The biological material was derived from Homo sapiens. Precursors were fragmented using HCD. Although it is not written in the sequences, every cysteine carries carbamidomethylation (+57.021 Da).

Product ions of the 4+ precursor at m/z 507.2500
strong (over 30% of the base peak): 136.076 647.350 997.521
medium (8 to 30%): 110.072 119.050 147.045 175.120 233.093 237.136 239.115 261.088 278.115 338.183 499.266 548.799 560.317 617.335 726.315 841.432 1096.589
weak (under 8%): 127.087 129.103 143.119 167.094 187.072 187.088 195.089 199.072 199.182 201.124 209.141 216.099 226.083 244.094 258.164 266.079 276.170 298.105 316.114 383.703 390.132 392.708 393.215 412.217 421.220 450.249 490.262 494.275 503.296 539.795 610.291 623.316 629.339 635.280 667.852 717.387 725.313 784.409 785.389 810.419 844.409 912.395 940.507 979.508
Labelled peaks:
y1 +R: 175.120
y2 +T: 276.170
y4 +NI: 503.296
y5 +G: 560.317
y6 +S: 647.350
y7 +H: 784.409
y7²⁺: 392.708
y8 +G: 841.432
y8²⁺: 421.220
y9 +V: 940.507
y10 +G: 997.521
y10²⁺: 499.266
y11 +V: 1096.589
y11²⁺: 548.799
y12²⁺ +H: 617.335
y13²⁺ +T: 667.852
y14²⁺ +V: 717.387
y16²⁺ +GE: 810.419
b2 +YN: 278.115
y6-H2O: 629.339
y7-H2O²⁺: 383.703
y8-H2O²⁺: 412.217
y10-H2O: 979.508
y10-H2O²⁺: 490.262
y11-H2O²⁺: 539.795
b2-NH3: 261.088
b3-NH3: 390.132
b8-H2O: 912.395
int GH-CO: 167.094
int EG: 187.072
int GH: 195.089
int VT: 201.124
int HV-CO: 209.141
int NE-CO: 216.099
int NE-H2O: 226.083
int HV: 237.136
int TH: 239.115
int NE: 244.094
int EGE-H2O: 298.105
int EGE: 316.114
int VTH: 338.183
immonium H: 110.072
immonium Y: 136.076
Peptide call: YNEGEVTHVGVGHSGNITR (0.99)
Calculated mass: 2024.9664 Da; Explained intensity: 80%; Bonds covered: 15 of 18; Protein: Cilia- and flagella-associated protein 52 (CFAP52, Q8N1V2); Protein positions: 574-592; Protein's organism: Homo sapiens